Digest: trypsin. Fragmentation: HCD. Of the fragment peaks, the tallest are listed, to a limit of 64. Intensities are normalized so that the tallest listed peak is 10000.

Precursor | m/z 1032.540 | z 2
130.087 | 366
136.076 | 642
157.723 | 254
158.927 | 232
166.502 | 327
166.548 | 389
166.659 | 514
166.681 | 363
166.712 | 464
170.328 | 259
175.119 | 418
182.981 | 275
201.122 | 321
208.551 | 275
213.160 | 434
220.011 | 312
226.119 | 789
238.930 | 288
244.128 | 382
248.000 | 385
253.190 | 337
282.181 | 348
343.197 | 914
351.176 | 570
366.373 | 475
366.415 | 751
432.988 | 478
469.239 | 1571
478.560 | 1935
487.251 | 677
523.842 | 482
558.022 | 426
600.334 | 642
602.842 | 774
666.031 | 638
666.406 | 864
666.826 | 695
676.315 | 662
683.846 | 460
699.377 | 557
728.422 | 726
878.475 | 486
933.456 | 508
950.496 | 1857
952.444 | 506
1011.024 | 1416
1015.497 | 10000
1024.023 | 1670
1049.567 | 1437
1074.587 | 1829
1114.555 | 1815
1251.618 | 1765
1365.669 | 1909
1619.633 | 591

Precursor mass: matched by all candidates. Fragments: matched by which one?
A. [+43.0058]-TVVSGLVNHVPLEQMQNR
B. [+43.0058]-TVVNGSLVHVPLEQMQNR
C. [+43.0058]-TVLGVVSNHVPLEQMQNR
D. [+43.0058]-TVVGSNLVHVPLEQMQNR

Answer A: [+43.0058]-TVVSGLVNHVPLEQMQNR.

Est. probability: 99%
Annotation:
1015.50: y8
1365.67: y11
950.50: b9
1114.56: y9
1251.62: y10
1024.02: precursor-NH3^2
469.24: b5-H2O
1049.57: b10
343.20: b3
226.12: b2-H2O
487.25: b5
676.32: y5
600.33: b6
351.18: internal VNH
213.16: internal LV
175.12: y1
244.13: b2